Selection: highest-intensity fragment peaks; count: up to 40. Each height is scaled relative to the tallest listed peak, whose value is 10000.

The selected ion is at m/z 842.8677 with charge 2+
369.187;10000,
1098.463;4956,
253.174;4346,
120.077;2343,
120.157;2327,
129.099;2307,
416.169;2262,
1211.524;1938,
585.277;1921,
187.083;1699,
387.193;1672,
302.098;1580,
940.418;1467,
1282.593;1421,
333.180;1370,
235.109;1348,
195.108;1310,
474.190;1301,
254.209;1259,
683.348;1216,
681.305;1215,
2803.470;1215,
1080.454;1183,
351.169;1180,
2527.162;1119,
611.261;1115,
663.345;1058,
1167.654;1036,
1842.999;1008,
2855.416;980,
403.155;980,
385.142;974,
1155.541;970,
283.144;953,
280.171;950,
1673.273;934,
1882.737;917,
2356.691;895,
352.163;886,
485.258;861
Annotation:
333.180,y3 +EKG
611.261,y5 +YD
940.418,y8 +DDV
1098.463,y10 +GT
1211.524,y11 +L
1282.593,y12 +A
302.098,b3 +DAD
403.155,b4 +T
474.190,b5 +A
1080.454,y10-H2O
385.142,b4-H2O
387.193,internal-LGTD
Candidate: DADTALGTDDVYDEKG [90%]
Calculated monoisotopic mass: 1683.7112 Da
Backbone bonds with an ion: 7 of 15
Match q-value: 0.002
Protein match: Potassium voltage-gated channel subfamily KQT member 5 (KCNQ5, Q9NR82)
Location: 489-504
Protein's organism: Homo sapiens
Stretches of unproven order: D1-D3, G7-T8, D9-V11, Y12-D13, E14-G16

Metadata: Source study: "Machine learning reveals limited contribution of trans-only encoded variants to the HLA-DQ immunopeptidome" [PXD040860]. Organism(s): Homo sapiens. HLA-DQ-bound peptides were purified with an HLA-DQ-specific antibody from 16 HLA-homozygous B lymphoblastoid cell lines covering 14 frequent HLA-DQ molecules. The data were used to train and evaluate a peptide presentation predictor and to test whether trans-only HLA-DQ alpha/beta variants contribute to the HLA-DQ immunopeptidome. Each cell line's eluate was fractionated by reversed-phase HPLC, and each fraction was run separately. The sample: run type: fraction series; strain: IHW09063; material: HLA-homozygous B lymphoblastoid cells; medium: RPMI with 15% fetal bovine serum and sodium pyruvate; extract: HLA-DQ-bound peptides (SPVL3 antibody affinity eluate); fraction: RP-HPLC fraction 18. The peptides were measured without protease digestion. MS/MS acquired on TripleTOF 5600.